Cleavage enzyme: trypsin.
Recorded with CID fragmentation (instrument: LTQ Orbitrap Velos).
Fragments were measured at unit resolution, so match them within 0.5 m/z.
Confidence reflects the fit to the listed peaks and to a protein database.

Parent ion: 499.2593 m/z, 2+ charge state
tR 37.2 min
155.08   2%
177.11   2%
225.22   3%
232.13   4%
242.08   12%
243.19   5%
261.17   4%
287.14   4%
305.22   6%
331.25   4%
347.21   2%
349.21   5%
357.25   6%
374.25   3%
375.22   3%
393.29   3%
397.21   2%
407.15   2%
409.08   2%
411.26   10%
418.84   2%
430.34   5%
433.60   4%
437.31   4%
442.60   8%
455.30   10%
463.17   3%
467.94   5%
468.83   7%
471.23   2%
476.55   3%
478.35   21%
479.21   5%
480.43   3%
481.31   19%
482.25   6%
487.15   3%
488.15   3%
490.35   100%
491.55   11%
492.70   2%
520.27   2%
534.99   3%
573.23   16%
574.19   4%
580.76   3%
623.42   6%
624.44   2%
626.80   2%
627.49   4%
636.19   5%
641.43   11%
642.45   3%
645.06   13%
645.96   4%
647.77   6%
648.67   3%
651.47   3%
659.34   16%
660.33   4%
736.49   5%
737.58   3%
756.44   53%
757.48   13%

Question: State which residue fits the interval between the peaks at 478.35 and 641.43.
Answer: Difference 163.08, in line with tyrosine (Y) (residue mass 163.06).

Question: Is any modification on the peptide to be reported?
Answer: Nope.

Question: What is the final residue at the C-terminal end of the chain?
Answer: R, arginine.

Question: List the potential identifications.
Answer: LQDYFVGR (confidence 0.99)

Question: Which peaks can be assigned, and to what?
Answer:
* 225.22 = b2-17
* 232.13 = y2
* 242.08 = b2
* 331.25 = y3
* 357.25 = b3
* 478.35 = y4
* 479.21 = y4 M+1
* 490.35 = p-18^2+
* 520.27 = b4
* 641.43 = y5
* 642.45 = y5 M+1
* 756.44 = y6
* 757.48 = y6 M+1

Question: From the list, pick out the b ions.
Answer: b2, b3 and b4.